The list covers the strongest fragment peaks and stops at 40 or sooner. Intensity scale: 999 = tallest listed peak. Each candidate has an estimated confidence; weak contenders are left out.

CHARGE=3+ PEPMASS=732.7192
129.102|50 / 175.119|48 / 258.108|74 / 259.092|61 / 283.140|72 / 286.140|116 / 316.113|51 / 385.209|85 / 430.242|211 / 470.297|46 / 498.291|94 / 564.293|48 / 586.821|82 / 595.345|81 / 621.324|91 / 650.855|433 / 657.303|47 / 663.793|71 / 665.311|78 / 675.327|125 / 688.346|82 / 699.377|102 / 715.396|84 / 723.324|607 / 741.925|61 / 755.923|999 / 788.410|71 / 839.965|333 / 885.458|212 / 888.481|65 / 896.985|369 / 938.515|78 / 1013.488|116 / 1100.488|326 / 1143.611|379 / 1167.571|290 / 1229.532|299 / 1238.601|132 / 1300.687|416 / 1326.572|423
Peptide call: VGEVLKPNTPHQPLPANAGQE 0.99
Mods: none
Precursor mass error: +1.0 ppm
Intensity explained: 48%
Cleavages seen: 10 of 20
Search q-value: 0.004
Precursor neutral mass: 2195.136 Da
Peptide ends: one end was not made by the enzyme
Peak identities:
mz,ion
755.92,b14++
650.86,b12++
1300.69,b12
896.99,b17++
839.97,b16++
286.14,b3
699.38,b13++
498.29,b5
385.21,b4
586.82,b11++
938.52,b9
258.11,y2-H2O
283.14,int(PAN)
888.48,b17-NH3++
259.09,y2-NH3
316.11,y3-NH3
129.10,a2
470.30,a5

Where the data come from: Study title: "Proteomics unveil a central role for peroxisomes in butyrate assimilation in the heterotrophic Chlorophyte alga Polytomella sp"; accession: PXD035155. The sample was obtained from Polytomella sp. SAG 198.80. Sample details: strain: SAG 198.80; material: cells; medium: HBP medium with butyrate (1 gC/L); time: exponential growth phase. The digestion used trypsin. Instrument: Q Exactive HF.